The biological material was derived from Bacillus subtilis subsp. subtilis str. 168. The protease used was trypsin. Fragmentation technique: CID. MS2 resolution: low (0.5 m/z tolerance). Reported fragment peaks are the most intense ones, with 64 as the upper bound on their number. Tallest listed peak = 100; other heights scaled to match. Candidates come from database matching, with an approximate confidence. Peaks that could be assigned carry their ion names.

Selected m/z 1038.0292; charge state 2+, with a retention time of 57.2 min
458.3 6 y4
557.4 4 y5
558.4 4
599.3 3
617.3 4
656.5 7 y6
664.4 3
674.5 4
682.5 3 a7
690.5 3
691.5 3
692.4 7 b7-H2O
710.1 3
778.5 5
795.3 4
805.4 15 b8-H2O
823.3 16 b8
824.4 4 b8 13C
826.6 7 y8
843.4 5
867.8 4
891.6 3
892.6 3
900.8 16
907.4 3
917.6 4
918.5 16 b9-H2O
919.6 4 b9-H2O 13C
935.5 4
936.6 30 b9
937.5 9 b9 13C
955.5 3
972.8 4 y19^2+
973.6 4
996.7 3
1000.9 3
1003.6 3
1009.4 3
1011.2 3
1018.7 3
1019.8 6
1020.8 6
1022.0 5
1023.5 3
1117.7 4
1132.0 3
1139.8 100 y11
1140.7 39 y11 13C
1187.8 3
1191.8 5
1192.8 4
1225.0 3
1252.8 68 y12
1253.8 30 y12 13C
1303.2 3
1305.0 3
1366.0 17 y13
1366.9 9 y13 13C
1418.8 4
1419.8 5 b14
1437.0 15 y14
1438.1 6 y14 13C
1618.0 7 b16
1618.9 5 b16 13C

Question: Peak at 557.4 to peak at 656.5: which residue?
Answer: A gap of 99.1 fits valine (V), residue mass 99.1.

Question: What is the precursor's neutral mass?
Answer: It comes to 2074.044 Da, via (m/z − 1.00728) × 2.

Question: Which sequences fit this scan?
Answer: MMGDGFAILPSEGIVVSPVR (99%)

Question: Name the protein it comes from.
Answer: PTS system glucose-specific EIICBA component (ptsG, P20166), residues 575 to 594.

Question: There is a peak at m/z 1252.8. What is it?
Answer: That's y12 at m/z 1252.8, in other words the last 12 residues (LPSEGIVVSPVR), charge 1+.

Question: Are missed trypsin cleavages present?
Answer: It has none.